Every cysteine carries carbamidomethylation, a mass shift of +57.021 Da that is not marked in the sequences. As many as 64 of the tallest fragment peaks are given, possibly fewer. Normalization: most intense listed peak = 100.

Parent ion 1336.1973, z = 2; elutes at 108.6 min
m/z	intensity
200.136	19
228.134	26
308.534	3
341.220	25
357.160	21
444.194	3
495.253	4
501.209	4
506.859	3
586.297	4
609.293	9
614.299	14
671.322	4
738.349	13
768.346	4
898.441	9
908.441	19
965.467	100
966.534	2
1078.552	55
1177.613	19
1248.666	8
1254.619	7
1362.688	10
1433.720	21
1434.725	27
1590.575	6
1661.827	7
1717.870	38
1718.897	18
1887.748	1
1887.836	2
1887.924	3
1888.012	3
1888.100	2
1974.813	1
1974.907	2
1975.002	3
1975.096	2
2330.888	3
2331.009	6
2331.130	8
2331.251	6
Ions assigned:
495.253  y4
609.293  y5 +N
738.349  y6 +E
908.441  y8 +GL
965.467  y9 +G
1078.552  y10 +I
1177.613  y11 +V
1248.666  y12 +A
1362.688  y13 +N
1433.720  y14 +A
1717.870  y17 +GNI
1888.012  y19 +GI
1975.002  y20 +S
2331.130  y23 +PMQ
228.134  b2 +NL
341.220  b3 +L
200.136  a2
501.209  internal PMQSG
1434.725  y14 13C
Candidate peptides:
* NLLPMQSGIGNIANAVIGGLENSNFK	very high, 99%
Mods: none
Calculated monoisotopic mass: 2670.3799 Da
Mass error: +0.0 ppm
Backbone bonds with an ion: 15 of 25
Source protein: Acetyl-CoA hydrolase (SMACR_09176, A0A8S8ZFY2)
Protein positions: 274-299
Organism: Sordaria macrospora
Measured neutral mass: 2670.380 Da
Stretches of unproven order: N1-L2, P4-Q6, G8-I9, G10-I12, G19-L20, S23-K26

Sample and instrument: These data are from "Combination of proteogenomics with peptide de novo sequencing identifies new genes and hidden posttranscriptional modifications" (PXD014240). Sample species: Sordaria macrospora. Experimental condition: strain: R19027 (wild type); genotype: wild type; genome: PRJNA391581; material: mycelium; time: 7 days; medium: BMM liquid medium; method: trypsin digestion, pH 8. Cleavage enzyme: trypsin.